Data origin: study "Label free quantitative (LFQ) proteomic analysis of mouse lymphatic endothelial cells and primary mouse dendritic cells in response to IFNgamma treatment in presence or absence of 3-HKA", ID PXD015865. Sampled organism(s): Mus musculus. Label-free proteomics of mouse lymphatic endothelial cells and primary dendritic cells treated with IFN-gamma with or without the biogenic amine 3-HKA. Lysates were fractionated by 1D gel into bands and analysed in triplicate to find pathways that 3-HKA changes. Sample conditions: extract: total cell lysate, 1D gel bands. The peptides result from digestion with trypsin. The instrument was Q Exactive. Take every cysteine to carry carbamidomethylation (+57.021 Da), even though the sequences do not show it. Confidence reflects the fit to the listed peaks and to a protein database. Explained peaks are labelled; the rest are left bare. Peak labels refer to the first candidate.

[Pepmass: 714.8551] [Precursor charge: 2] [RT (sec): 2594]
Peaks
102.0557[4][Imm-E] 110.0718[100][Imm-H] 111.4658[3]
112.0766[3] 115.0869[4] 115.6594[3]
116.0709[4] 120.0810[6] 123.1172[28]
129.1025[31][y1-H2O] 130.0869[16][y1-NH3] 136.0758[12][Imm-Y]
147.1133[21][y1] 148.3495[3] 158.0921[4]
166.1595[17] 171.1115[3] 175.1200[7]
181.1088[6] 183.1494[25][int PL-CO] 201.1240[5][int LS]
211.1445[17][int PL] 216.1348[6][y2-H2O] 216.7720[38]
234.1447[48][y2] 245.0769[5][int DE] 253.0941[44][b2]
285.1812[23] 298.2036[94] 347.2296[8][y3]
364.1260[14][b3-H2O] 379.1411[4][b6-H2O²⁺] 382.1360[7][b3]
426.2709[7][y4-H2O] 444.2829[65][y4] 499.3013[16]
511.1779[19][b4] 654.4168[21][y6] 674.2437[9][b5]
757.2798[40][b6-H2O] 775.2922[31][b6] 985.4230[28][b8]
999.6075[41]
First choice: HDEEYTPLPLSK
Confidence: confident, 99%
Alternative assignments: none
Modifications: none
Monoisotopic mass: 1427.6933 Da
Bonds covered: 9 of 11
Source protein: Phospholipase A and acyltransferase 3 (Plaat3, Q8R3U1)
Neutral mass: 1427.696 Da
Order taken from the database: H1-D2, P7-L8